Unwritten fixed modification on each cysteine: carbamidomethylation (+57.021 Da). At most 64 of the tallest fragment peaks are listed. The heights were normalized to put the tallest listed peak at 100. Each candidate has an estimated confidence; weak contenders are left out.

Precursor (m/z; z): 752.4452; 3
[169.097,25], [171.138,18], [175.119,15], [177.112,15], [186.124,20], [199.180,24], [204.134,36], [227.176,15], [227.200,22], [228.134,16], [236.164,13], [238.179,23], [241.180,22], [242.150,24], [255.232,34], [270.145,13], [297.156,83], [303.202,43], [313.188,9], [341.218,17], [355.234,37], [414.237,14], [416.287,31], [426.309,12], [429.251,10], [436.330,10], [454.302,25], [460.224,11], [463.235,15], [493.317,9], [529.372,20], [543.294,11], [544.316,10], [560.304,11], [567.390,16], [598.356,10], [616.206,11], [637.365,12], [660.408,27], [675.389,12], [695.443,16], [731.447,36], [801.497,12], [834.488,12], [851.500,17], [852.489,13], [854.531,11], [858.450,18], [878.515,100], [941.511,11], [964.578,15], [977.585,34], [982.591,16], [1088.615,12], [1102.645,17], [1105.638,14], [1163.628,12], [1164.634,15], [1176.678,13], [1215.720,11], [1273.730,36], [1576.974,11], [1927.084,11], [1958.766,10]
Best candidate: no confident match

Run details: The specimen is from Drosophila melanogaster. Sample details: material: ovary; genotype: transgenic Zucchini-TurboID; treatment: bait: Zucchini-TurboID; extract: streptavidin-enriched biotinylated peptides. For digestion, trypsin was used. The spectra come from Orbitrap Eclipse, and fragmentation was by HCD.